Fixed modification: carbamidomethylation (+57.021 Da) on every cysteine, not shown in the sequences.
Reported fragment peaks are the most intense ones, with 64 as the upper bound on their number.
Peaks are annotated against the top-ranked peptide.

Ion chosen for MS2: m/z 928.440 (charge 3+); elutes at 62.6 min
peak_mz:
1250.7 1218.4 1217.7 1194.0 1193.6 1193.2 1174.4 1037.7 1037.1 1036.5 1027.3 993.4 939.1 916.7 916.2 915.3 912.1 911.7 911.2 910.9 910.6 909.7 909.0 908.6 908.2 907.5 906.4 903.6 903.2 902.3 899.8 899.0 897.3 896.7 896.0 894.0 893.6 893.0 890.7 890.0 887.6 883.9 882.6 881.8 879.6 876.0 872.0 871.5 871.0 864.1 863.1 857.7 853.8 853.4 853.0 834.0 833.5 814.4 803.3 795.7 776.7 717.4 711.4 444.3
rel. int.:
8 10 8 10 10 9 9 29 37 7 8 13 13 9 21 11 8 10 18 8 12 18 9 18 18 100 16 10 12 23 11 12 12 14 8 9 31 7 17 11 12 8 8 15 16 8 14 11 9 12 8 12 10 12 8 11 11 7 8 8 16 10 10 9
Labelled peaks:
b9+	907.5
y19++	1037.1
y17++	939.1
y13++ or b14-H2O++	717.4
b7+	711.4
y4+	444.3
y11+	1217.7
y7-H2O+	803.3
Best match: GAQQVNLPVPEGCTDPVAEN[+0.9840]FDPTAR, 0.30
Observed mass: 2782.298 Da

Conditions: Organism: Arabidopsis thaliana. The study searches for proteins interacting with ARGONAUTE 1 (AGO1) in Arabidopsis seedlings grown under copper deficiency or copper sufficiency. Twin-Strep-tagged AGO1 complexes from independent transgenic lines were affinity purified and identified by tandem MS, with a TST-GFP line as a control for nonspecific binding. enzyme=trypsin. Instrument and fragmentation method: Orbitrap Fusion, CID. Expect fragment mass errors of up to 0.5 m/z.